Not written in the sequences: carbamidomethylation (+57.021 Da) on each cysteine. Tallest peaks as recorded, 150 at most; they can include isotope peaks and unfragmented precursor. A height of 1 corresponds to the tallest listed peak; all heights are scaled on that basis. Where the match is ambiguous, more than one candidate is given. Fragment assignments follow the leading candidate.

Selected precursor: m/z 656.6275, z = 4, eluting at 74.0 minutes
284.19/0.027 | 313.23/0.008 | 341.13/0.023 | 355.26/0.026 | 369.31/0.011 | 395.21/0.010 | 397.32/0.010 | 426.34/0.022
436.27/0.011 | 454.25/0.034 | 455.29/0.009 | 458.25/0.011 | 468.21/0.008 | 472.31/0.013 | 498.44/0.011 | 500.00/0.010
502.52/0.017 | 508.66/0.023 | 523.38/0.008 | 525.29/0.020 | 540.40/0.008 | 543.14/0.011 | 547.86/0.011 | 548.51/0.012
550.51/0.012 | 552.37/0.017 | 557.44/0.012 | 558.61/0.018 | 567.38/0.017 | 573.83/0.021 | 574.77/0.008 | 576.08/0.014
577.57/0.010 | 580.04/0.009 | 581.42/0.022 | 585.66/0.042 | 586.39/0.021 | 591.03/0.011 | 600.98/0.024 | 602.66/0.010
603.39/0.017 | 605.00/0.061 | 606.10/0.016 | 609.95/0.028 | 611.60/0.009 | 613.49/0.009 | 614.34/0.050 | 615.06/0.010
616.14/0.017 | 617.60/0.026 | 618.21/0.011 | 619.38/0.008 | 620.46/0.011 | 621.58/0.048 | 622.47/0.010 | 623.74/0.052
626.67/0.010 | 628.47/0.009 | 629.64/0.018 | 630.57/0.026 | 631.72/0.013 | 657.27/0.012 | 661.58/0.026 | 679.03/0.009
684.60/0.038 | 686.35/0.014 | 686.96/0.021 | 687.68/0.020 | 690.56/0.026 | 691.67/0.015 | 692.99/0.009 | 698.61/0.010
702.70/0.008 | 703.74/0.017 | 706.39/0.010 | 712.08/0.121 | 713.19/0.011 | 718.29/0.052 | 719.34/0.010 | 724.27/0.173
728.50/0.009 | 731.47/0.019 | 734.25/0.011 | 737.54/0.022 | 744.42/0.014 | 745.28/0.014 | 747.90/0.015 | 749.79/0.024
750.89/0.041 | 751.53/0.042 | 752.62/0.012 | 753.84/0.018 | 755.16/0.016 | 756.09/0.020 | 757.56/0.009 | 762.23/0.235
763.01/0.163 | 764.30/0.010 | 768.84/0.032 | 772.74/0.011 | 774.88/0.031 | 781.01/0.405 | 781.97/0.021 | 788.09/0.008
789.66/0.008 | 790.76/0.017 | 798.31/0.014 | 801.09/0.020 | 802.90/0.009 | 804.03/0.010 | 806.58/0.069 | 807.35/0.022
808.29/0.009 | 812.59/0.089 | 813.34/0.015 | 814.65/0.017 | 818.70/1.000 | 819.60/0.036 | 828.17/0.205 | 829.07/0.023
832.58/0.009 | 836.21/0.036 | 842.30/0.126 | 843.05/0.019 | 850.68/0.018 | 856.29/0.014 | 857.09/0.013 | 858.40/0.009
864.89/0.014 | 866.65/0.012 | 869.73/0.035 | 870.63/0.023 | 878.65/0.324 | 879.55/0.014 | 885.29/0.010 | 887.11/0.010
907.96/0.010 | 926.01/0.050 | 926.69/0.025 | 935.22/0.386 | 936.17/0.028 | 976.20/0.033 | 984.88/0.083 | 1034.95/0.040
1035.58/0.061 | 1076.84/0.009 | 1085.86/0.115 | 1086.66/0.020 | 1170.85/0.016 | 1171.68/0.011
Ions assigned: 712.08 y12^2; 828.17 y14^2; 878.65 y15^2; 935.22 y16^2; 984.88 y17^2; 1085.86 y19^2; 724.27 y19^3; 781.01 y21^3; 818.70 y22^3; 842.30 y23^3; 284.19 b3; 341.13 b4; 454.25 b5; 812.59 y22-H2O^3; 737.54 b8-H2O; 762.23 y13^2 or y20^3; 455.29 b5+i
Possible sequences:
1. VALGITTVLTMTTINTHLRETLPK (99%)
Modified residues: none
Formula: C116H203N31O35S
Mass error: +1.2 ppm
Bond coverage: 10 of 23
Measured neutral mass: 2622.481 Da
Order not fixed by the main ion series: M11-T12, T13-K24

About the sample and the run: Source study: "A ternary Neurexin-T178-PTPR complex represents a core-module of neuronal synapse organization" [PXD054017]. Species listed for the study: Mus musculus and Rattus norvegicus. Experimental condition: material: brain membrane fraction; treatment: affinity purification with anti-GBRG2; method: Orbitrap Elite, CID top10. The peptides come from proteins digested with trypsin. Low-resolution MS/MS; allow 0.5 m/z on fragment masses.